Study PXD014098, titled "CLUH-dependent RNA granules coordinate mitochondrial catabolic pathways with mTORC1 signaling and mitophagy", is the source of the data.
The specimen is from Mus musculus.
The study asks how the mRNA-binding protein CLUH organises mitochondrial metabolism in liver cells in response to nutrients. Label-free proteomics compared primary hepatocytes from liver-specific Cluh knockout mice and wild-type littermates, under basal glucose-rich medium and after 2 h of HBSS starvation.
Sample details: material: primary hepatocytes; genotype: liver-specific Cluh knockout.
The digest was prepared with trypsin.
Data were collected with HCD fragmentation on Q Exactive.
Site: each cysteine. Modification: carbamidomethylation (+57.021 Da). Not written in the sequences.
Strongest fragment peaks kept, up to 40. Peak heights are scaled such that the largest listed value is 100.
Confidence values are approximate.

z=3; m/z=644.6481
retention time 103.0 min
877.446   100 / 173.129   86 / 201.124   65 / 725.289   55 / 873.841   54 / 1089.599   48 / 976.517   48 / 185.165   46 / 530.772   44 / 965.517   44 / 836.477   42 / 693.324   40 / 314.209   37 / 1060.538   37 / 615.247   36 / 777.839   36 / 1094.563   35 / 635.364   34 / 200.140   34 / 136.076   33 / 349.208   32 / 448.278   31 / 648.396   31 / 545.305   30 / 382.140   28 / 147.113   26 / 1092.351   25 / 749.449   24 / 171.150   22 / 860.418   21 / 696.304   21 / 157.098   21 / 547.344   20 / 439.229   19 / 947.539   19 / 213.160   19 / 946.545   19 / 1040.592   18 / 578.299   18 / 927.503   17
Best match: YW[Dioxidation]SQQIEESTTVVTTK (high, 90%)
Modified residues: dioxidation on W2; Explained intensity: 28%; Backbone bonds with an ion: 11 of 15; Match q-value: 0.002; Protein match: Keratin, type I cytoskeletal 18 (Krt18, P05784); Residues: 263-278
Peak identities: 147.113 (y1); 349.208 (y3); 448.278 (y4); 547.344 (y5); 648.396 (y6); 749.449 (y7); 836.477 (y8); 965.517 (y9); 1094.563 (y10); 382.140 (b2); 725.289 (b5); 136.076 (immonium Y)